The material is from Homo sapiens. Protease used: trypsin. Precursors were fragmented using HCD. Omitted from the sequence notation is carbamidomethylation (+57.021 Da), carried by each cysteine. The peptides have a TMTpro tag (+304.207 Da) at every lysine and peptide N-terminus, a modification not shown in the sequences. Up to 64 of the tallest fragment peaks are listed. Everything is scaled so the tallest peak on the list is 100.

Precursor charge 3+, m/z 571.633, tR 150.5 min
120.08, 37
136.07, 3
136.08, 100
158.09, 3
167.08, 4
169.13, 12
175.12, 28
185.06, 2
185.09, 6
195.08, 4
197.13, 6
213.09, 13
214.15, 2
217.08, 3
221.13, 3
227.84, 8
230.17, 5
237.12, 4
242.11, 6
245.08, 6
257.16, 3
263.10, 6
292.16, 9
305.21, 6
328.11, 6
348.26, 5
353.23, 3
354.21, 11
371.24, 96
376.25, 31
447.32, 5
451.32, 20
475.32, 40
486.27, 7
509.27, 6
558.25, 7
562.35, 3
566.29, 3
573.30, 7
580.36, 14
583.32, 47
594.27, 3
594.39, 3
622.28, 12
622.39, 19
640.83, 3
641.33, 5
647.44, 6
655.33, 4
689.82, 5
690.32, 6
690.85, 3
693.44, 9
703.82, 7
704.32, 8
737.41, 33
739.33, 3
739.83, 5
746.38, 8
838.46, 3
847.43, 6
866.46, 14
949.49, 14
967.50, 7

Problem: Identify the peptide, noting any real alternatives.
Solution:
  AVFDETYPDPVR (confidence 0.99)

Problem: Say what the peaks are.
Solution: 120.08: F immonium; 136.08: Y immonium; 158.09: y1-NH3; 169.13: internal PV-CO; 175.12: y1; 185.09: internal PD-CO; 197.13: internal PV; 213.09: internal PD; 217.08: internal DE-CO; 245.08: internal DE; 257.16: y2-NH3; 263.10: internal FD; 292.16: y5(2+); 305.21: tag ion; 348.26: a1; 353.23: y3-H2O; 354.21: y3-NH3; 371.24: y3; 376.25: b1; 447.32: a2; 475.32: b2; 486.27: y4; 566.29: y5-NH3; 583.32: y5; 594.39: a3; 622.39: b3; 737.41: b4; 746.38: y6; 838.46: a5; 847.43: y7; 866.46: b5; 949.49: b6-H2O; 967.50: b6

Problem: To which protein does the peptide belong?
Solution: Alanine--tRNA ligase, cytoplasmic (AARS1, P49588), residues 684 to 695.

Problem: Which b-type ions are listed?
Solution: b1, b2, b3, b4, b5 and b6.